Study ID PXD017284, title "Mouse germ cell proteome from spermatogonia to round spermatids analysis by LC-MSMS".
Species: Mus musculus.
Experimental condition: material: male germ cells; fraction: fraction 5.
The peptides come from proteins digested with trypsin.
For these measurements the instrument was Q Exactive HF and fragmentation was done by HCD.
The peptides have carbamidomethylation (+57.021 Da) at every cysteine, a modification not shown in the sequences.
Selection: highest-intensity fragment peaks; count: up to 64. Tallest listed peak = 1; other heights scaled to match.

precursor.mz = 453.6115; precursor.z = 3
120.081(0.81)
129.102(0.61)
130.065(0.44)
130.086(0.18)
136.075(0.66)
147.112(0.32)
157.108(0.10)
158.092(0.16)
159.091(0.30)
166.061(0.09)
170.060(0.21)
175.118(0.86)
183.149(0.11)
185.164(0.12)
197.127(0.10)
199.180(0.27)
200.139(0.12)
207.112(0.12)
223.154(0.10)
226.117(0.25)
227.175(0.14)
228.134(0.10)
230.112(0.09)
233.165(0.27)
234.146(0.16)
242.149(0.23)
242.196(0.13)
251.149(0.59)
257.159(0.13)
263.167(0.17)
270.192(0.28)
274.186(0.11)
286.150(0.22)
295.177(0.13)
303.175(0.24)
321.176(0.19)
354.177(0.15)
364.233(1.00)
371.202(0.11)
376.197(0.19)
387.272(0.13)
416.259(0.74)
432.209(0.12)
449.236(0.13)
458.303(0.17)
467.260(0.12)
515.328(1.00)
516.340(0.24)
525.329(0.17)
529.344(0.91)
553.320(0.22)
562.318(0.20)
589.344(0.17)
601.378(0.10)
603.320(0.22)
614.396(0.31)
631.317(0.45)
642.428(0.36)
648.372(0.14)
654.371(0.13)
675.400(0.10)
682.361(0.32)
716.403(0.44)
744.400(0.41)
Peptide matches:
1) LHLPQQLLLQR [99%]
Mods: none
Molecular formula: C62H107N19O15
Calculated mass: 1357.8194 Da
Error: -4.9 ppm
Backbone bonds with an ion: 8 of 10
Residues the ladder does not order: L1-H2, P4-Q5
Peaks accounted for: 364.233 b3 | 529.344 y4 | 175.118 y1 | 416.259 y3 | 251.149 b2 | 642.428 y5 | 303.175 y2 | 286.150 y2-NH3 | 589.344 b5 | 158.092 y1-NH3 | 354.177 int. PQQ | 295.177 b5(2+) | 467.260 int. LPQQ | 223.154 a2 | 157.108 y1-H2O